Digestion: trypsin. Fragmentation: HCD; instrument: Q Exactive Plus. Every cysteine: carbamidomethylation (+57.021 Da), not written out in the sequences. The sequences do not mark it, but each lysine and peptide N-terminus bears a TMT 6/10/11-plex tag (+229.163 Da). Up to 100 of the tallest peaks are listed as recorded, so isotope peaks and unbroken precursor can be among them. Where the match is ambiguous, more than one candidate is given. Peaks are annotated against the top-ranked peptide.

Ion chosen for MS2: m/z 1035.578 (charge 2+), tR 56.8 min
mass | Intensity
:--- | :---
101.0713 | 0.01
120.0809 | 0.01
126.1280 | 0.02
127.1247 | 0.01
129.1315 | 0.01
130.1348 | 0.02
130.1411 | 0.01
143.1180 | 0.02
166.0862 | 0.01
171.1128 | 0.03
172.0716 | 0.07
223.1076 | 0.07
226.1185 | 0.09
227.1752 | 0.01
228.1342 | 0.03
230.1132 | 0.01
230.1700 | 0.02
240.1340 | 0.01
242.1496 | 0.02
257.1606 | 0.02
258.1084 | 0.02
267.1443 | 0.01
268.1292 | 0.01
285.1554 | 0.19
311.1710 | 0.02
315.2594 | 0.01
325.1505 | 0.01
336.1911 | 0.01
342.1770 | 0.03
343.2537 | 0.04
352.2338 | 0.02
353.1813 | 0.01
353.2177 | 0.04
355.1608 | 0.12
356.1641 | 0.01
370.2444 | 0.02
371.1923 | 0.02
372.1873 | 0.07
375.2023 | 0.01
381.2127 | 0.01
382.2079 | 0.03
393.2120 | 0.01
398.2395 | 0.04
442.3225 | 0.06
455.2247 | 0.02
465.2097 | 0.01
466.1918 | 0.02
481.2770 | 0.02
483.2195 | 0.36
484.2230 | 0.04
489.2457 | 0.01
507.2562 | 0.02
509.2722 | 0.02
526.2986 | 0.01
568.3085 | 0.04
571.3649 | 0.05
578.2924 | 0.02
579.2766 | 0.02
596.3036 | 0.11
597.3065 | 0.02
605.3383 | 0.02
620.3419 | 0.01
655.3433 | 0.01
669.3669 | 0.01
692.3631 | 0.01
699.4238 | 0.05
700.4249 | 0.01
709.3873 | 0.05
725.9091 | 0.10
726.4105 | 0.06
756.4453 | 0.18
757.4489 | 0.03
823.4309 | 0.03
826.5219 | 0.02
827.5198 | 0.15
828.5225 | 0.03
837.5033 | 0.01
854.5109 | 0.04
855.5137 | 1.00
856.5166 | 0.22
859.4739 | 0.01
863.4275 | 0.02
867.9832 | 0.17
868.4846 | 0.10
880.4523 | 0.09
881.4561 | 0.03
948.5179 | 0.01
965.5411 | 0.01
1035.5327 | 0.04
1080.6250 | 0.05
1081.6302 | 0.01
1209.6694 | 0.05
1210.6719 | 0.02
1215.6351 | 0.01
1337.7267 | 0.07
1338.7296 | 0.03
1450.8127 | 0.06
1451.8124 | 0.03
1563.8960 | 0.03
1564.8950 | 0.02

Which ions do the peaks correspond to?
- 101.07: Imm-Q
- 120.08: Imm-F
- 126.13: reporter ion
- 127.12: reporter ion
- 129.13: reporter ion
- 130.13: reporter ion
- 130.14: reporter ion
- 143.12: int. GI-CO
- 166.09: y1
- 171.11: int. GI
- 172.07: int. NG
- 223.11: y2
- 226.12: int. PQ
- 227.18: int. II
- 228.13: int. IN
- 230.11: int. EQ-CO
- 230.17: tag ion
- 242.15: int. QI
- 258.11: int. EQ
- 285.16: int. QGV
- 315.26: a1
- 336.19: y3
- 342.18: int. NGIG
- 343.25: b1
- 353.18: int. EQI-H2O
- 355.16: int. PQE
- 356.16: int. PQE+i
- 371.19: int. EQI
- 375.20: y4-H2O
- 382.21: int. QGVP
- 393.21: y4
- 398.24: int. IING
- 442.32: b2
- 483.22: int. PQEQ
- 484.22: int. PQEQ+i
- 507.26: y5
- 571.36: b3
- 596.30: int. PQEQI
- 597.31: int. PQEQI+i
- 620.34: y6
- 699.42: b4
- 700.42: b4+i
- 709.39: int. PQEQII
- 756.45: b5
- 757.45: b5+i
- 827.52: a6
- 828.52: a6+i
- 837.50: b6-H2O
- 855.51: b6
- 856.52: b6+i
- 1080.63: b8
- 1081.63: b8+i
- 1209.67: b9
- 1210.67: b9+i
- 1215.64: y11
- 1337.73: b10
- 1338.73: b10+i
- 1450.81: b11
- 1451.81: b11+i
- 1563.90: b12
- 1564.90: b12+i

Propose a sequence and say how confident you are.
{"LVEQGVPQEQIINGIGF": 0.99}

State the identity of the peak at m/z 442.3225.
The ion b2 accounts for m/z 442.3225: the first 2 residues (LV), charge 1+.

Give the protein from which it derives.
UPF0173 metal-dependent hydrolase E8L03_19450 (E8L03_19450, A0ABX6NJV4), residues 81 to 97.

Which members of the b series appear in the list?
b1, b2, b3, b4, b5, b6, b8, b9, b10, b11 and b12.

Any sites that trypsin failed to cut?
Count: 0.